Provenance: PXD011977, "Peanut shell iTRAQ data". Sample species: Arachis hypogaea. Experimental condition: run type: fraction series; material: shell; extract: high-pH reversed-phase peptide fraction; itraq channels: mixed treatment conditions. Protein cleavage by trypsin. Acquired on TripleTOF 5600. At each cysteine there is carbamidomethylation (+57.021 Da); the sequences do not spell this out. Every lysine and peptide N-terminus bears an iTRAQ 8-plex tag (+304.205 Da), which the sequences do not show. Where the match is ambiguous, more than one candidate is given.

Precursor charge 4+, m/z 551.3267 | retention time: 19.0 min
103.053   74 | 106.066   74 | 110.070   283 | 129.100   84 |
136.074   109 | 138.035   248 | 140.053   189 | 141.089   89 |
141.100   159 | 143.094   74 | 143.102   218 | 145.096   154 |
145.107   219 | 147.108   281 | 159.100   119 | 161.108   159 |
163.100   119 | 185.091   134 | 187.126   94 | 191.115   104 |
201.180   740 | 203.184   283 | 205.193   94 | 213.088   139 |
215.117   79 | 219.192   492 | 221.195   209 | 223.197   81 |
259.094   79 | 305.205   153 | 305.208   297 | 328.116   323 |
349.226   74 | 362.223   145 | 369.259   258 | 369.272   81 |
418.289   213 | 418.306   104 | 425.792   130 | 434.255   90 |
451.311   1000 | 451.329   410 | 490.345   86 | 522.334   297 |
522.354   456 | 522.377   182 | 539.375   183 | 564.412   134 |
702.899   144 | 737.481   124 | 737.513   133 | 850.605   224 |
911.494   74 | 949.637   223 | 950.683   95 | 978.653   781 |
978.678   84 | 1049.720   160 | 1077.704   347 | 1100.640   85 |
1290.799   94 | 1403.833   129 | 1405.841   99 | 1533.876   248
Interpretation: KLQVPDDEFAK - 0.99
PTMs: only the fixed ones
Share of listed intensity explained: 31%
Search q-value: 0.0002
Observed mass: 2201.278 Da
Labelled peaks: y1 = 451.311, y2 = 522.354, b1 = 737.513, b1²⁺ = 369.259, b2 = 850.605, b3 = 978.653, b4 = 1077.704, b4²⁺ = 539.375, b8 = 1533.876, internal-PDD = 328.116